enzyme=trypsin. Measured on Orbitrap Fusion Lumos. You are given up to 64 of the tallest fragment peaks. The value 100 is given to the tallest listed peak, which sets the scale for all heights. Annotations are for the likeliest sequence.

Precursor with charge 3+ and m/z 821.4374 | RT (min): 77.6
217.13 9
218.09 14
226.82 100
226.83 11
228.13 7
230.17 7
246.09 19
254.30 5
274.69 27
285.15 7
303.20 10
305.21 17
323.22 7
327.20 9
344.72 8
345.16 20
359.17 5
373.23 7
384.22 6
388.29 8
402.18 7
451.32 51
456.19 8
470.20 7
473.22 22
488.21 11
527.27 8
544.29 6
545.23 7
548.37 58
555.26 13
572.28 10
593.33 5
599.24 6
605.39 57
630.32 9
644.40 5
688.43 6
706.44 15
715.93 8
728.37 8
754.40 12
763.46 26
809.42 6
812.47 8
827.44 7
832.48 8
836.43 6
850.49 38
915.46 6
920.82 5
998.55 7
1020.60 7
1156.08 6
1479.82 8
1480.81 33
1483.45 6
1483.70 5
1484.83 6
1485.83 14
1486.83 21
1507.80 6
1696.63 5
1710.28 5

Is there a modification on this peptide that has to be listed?
Yes. Modification entry: a TMTpro tag on K23.

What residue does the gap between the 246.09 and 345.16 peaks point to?
Measured gap 99.07 versus residue mass 99.07: a match to valine (V).

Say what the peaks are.
451.32 y1 +K[+304.2071], 548.37 y2 +P, 274.69 y2++, 605.39 y3 +G, 303.20 y3++, 706.44 y4 +T, 763.46 y5 +G, 850.49 y6 +S, 1020.60 y8 +GL, 1507.80 y13, 754.40 y13++, 246.09 b2 +NM, 345.16 b3 +V, 402.18 b4 +G, 473.22 b5 +A, 572.28 b6 +V, 728.37 b8 +VG, 827.44 b9 +V, 688.43 y4-H2O, 344.72 y4-H2O++, 373.23 y5-H2O++, 832.48 y6-H2O, 456.19 b5-NH3, 555.26 b6-NH3, 809.42 b9-H2O, 218.09 a2, 544.29 a6, 228.13 int(VQ), 285.15 int(GVQ), 327.20 int(VGAV), 359.17 int(MVGA), 384.22 int(VGVQ), 488.21 int(PFGGE), 545.23 int(PFGGEG), 305.21 tag ion

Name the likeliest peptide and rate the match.
NMVGAVVGVQPFGGEGLSGTGPK[+304.2071], firm